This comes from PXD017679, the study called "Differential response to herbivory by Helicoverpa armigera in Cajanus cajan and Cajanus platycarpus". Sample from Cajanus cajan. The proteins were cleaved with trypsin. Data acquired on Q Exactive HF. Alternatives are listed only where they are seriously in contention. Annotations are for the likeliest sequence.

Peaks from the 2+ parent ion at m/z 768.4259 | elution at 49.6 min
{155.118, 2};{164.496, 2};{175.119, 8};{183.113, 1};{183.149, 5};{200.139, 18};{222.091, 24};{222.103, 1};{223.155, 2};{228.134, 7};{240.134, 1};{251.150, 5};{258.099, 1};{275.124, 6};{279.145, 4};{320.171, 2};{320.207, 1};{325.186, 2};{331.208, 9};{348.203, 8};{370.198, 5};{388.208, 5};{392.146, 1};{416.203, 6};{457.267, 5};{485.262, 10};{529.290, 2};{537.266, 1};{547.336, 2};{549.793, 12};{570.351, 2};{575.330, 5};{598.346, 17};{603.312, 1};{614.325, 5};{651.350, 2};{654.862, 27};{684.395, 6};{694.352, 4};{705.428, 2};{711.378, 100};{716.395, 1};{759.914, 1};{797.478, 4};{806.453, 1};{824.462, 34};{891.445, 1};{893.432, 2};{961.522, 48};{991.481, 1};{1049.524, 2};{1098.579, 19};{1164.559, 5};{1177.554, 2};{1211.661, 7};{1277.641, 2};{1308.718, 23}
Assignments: y1 175.119; y3 331.208; y6 614.325; y7 711.378; y8 824.462; y9 961.522; y10 1098.579; y10²⁺ 549.793; y11 1211.661; y12 1308.718; y12²⁺ 654.862; b2 228.134; b3 325.186; b5 575.330; y7-NH3 694.352; y8-H2O 806.453; a2 200.139; a5 547.336; parent-NH3²⁺ 759.914; internal IH-CO 223.155; internal IH 251.150; internal HH 275.124; internal PIH 348.203; internal IHH 388.208; internal PIHH 485.262; internal PGPEGV 537.266; internal PIHHI 598.346
Proposed sequence: NIPIHHIPGPEGVR
Match confidence: 99%
Mods: none
Calculated monoisotopic mass: 1534.8368 Da
Precursor mass error: +0.3 ppm
Bond coverage: 9 of 13
Precursor neutral mass: 1534.837 Da
Stretches of unproven order: N1-I2, G9-E11, G12-V13